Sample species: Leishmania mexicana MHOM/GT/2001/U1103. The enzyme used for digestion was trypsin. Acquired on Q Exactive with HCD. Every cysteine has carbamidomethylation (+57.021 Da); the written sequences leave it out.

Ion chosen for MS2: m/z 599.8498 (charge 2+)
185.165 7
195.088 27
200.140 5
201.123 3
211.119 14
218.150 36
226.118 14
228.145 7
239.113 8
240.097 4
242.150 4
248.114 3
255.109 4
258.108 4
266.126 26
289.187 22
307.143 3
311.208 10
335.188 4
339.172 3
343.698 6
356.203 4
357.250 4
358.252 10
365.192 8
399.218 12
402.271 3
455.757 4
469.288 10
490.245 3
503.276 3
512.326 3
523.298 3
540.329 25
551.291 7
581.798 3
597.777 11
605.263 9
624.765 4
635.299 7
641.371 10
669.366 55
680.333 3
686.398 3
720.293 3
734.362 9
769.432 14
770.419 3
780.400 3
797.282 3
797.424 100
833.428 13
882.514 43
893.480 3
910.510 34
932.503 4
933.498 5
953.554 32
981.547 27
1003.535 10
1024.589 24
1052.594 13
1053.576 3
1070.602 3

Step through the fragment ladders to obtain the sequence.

With a charge of 2+, the precursor at m/z 599.8498 amounts to 1197.685 Da as a neutral molecule.

y series, C-terminal end first, starting from the mass of water plus a proton (19.018):
y2 218.150: +199.132 = a gap (could be A + K, in either order)
y3 289.187: +71.037 = A
y4 402.271: +113.084 = L/I
Subtracting the last y ion from MH+: 796.42 = a gap, left open

b ions read from the N-terminal end; the starting point is a proton (1.007):
b2 228.145: +227.138 = a gap (could be A + R, or L/I + N, or Q + V, in either order)
b3 356.203: +128.058 = Q
b4 469.288: +113.085 = L/I
b5 540.329: +71.041 = A
b6 669.366: +129.037 = E
b7 797.424: +128.058 = Q
b8 910.510: +113.086 = L/I
b9 981.547: +71.037 = A
b10 1052.594: +71.047 = A
Subtract the last b ion from the whole peptide (MH+, less water): 128.09 = K

Together the steps give <gap 227.138>QLAEQLAAK, with each open stretch written as its mass. Any L could be I.

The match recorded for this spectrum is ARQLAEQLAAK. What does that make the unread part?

AR accounts for the 227.138 gap (calc. 227.138).
The peptide's calculated mass is 1197.683 Da.

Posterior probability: 99%
Marked peaks: b7 797.42; b6 669.37; a8 882.51; y2 218.15; b8 910.51; a9 953.55; b9 981.55; b5 540.33; a10 1024.59; y3 289.19; a7 769.43; b2-NH3 211.12; b10 1052.59; b7 2+ 399.22; a6 641.37; b4 469.29; b2 228.15; y2-H2O 200.14; int(EQ-H2O) 240.10; b8 2+ 455.76; int(EQ) 258.11; b6 2+ 335.19; int(QL) 242.15; b3 356.20; y4 402.27; b8-NH3 893.48; y2-NH3 201.12; b5-NH3 523.30; b7-NH3 780.40; a5 512.33